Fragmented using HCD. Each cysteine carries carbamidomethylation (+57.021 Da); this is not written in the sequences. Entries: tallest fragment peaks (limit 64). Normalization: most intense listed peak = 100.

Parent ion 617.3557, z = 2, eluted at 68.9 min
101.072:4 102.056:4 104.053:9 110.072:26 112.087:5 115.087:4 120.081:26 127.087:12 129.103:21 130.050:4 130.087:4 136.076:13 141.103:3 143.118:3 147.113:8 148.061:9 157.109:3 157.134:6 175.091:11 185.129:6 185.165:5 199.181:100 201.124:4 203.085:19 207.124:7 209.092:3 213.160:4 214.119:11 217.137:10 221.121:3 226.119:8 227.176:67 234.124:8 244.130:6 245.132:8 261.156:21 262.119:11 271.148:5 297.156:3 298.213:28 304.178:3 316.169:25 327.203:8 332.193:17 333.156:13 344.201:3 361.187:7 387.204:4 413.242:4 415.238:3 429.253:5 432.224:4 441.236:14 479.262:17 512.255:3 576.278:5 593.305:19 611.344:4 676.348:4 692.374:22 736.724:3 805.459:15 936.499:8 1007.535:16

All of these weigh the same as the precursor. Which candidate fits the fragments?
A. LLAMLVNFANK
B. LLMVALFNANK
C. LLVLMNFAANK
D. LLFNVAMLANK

It's A: LLAMLVNFANK.

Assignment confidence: 99%
Peaks accounted for:
* 104.05 = immonium M
* 120.08 = immonium F
* 129.10 = y(1)-18
* 130.09 = y(1)-17
* 147.11 = y(1)
* 157.13 = internal LA-28
* 175.09 = internal AM-28
* 185.13 = internal LA
* 185.17 = internal LV-28
* 199.18 = a(2)
* 203.09 = internal AM
* 213.16 = internal LV
* 214.12 = internal VN
* 217.14 = internal ML-28
* 227.18 = b(2)
* 234.12 = internal NF-28
* 244.13 = y(2)-17
* 245.13 = internal ML
* 261.16 = y(2)
* 262.12 = internal NF
* 297.16 = y(5)(2+)
* 298.21 = b(3)
* 316.17 = internal LAM
* 327.20 = internal LVN
* 332.19 = y(3)
* 333.16 = internal NFA
* 344.20 = internal MLV
* 361.19 = internal VNF
* 415.24 = internal AMLV
* 429.25 = b(4)
* 432.22 = internal VNFA
* 479.26 = y(4)
* 576.28 = y(5)-17
* 593.31 = y(5)
* 692.37 = y(6)
* 805.46 = y(7)
* 936.50 = y(8)
* 1007.54 = y(9)